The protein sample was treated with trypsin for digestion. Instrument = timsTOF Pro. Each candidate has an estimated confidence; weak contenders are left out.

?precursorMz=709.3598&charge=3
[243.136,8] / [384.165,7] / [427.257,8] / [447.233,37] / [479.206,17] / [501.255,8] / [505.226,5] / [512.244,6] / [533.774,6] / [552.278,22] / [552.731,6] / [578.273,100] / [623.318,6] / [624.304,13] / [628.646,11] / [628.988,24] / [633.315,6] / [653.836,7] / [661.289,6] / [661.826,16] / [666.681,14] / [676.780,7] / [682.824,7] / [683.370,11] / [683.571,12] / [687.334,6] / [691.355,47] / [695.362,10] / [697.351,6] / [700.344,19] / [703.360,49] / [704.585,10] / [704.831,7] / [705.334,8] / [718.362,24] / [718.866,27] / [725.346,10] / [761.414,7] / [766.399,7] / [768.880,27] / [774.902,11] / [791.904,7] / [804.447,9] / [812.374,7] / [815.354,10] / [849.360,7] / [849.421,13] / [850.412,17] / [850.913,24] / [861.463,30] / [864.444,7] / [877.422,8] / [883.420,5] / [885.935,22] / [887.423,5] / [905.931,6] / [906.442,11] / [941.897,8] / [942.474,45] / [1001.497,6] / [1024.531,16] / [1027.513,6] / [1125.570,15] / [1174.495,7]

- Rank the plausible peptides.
    ELLAYHHHTYGLIMGGTGR (confidence 99%)

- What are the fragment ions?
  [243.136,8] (b2) / [384.165,7] (unassigned) / [427.257,8] (b4) / [447.233,37] (y5) / [479.206,17] (unassigned) / [501.255,8] (b8 2+) / [505.226,5] (unassigned) / [512.244,6] (unassigned) / [533.774,6] (unassigned) / [552.278,22] (unassigned) / [552.731,6] (unassigned) / [578.273,100] (y6) / [623.318,6] (y12-NH3 2+) / [624.304,13] (b10-H2O 2+) / [628.646,11] (unassigned) / [628.988,24] (unassigned) / [633.315,6] (b10 2+) / [653.836,7] (unassigned) / [661.289,6] (unassigned) / [661.826,16] (b11 2+) / [666.681,14] (unassigned) / [676.780,7] (unassigned) / [682.824,7] (unassigned) / [683.370,11] (unassigned) / [683.571,12] (unassigned) / [687.334,6] (unassigned) / [691.355,47] (y7) / [695.362,10] (unassigned) / [697.351,6] (unassigned) / [700.344,19] (y13 2+) / [703.360,49] (prec-H2O 3+) / [704.585,10] (unassigned) / [704.831,7] (unassigned) / [705.334,8] (unassigned) / [718.362,24] (b12 2+) / [718.866,27] (b12 2+ M+1) / [725.346,10] (unassigned) / [761.414,7] (unassigned) / [766.399,7] (unassigned) / [768.880,27] (y14 2+) / [774.902,11] (b13 2+) / [791.904,7] (unassigned) / [804.447,9] (y8) / [812.374,7] (unassigned) / [815.354,10] (unassigned) / [849.360,7] (unassigned) / [849.421,13] (unassigned) / [850.412,17] (y15 2+) / [850.913,24] (y15 2+ M+1) / [861.463,30] (y9) / [864.444,7] (b7) / [877.422,8] (y16-NH3 2+) / [883.420,5] (unassigned) / [885.935,22] (y16 2+) / [887.423,5] (unassigned) / [905.931,6] (unassigned) / [906.442,11] (unassigned) / [941.897,8] (unassigned) / [942.474,45] (y17 2+) / [1001.497,6] (b8) / [1024.531,16] (y10) / [1027.513,6] (unassigned) / [1125.570,15] (y11) / [1174.495,7] (unassigned)

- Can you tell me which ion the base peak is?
  m/z 578.273 is due to y6, that is, the last 6 residues (MGGTGR), charge 1+.

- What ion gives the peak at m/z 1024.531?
  What appears at m/z 1024.531 is y10, namely the last 10 residues (YGLIMGGTGR), charge 1+.

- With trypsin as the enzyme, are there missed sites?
  No missed sites.